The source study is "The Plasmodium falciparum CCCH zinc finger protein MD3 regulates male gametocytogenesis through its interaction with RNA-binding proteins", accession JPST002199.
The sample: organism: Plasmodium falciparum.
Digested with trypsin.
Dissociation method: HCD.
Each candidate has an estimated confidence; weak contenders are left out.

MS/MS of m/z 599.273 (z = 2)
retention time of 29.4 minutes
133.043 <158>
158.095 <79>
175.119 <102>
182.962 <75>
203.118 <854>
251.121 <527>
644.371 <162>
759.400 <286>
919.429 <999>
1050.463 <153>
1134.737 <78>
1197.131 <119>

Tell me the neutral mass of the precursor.
1196.531 Da, the result of (m/z minus 1.00728) times 2.

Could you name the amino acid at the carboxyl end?
That is arginine (R).

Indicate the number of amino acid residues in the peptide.
Length: 9 residues.

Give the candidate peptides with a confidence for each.
FMC[Carbamidomethyl]DENLIR (prob. 99%)

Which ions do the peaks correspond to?
133.043 = C(cam) immonium | 158.095 = y1-NH3 | 175.119 = y1 | 251.121 = a2 | 644.371 = y5 | 759.400 = y6 | 919.429 = y7 | 1050.463 = y8

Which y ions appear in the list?
y1, y5, y6, y7 and y8.

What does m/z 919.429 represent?
The peak at m/z 919.429 is the ion y7, which here means the last 7 residues (CDENLIR), charge 1+.